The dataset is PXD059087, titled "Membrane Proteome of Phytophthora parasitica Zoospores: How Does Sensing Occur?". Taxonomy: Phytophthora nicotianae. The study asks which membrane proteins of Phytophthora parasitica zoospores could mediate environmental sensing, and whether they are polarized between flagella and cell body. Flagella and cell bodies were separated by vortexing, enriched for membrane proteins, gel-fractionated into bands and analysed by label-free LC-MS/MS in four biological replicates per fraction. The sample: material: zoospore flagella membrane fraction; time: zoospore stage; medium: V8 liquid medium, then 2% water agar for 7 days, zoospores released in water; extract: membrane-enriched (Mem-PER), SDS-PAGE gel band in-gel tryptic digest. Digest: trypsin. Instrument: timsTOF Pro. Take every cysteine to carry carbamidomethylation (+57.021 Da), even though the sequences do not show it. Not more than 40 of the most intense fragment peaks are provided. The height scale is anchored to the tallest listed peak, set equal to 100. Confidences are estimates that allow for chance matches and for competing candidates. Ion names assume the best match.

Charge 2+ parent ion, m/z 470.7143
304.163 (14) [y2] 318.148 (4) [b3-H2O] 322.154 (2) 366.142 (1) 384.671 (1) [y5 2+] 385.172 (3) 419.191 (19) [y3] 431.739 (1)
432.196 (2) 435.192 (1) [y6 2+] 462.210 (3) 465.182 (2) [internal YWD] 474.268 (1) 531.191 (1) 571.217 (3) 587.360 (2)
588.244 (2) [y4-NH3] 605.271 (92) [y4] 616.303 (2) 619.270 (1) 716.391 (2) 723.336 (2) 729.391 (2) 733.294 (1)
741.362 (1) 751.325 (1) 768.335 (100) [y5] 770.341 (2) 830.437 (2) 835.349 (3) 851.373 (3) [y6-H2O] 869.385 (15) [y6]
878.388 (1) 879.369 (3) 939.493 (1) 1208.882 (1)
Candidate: ATYWDER - very strong, 99%
Elemental formula: C42H57N11O14; Error: +5.7 ppm; Explained intensity: 85%; Protein: Methyltransferase protein 13 (AM587_10002825, W2HLM7); Protein positions: 7-13; Measured neutral mass: 939.414 Da